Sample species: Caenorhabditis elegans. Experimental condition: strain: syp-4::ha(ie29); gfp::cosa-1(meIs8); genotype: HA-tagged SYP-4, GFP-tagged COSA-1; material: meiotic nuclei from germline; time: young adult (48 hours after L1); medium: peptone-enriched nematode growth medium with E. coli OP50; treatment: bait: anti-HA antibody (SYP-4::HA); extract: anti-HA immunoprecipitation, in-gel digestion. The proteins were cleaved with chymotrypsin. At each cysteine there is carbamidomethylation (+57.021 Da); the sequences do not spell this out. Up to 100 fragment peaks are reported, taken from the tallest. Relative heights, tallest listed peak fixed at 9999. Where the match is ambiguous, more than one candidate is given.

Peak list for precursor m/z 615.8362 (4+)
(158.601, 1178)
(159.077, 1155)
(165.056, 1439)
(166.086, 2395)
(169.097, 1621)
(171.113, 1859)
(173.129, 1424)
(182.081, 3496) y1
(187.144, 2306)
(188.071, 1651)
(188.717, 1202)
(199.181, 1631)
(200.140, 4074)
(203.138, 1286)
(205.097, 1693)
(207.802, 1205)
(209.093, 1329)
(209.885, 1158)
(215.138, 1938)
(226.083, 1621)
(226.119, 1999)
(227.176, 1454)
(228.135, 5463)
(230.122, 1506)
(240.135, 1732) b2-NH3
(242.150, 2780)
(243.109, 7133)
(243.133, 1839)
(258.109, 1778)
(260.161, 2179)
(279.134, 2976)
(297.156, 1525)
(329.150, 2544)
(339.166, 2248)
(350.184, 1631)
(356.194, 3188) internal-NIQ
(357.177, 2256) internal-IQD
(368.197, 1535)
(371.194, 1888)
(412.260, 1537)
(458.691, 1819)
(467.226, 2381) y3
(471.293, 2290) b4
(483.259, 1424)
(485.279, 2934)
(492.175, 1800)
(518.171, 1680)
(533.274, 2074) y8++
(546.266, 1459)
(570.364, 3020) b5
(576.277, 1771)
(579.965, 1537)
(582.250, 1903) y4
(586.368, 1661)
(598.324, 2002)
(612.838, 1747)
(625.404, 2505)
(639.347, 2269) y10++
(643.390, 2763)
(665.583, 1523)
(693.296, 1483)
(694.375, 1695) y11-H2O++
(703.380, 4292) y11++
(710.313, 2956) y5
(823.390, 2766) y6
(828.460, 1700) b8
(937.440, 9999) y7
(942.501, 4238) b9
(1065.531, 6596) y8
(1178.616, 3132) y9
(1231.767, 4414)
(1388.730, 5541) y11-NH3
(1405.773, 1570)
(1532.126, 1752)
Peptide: KQITVGSNNIQVIKNIQDREY, confident
Modifications: none
Error: +1.0 ppm
Bonds covered: 14 of 20
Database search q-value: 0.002
From protein: DUF1248 domain-containing protein (CELE_ZK1248.5, Q23414)
Precursor neutral mass: 2459.316 Da
Termini: one end was not made by the enzyme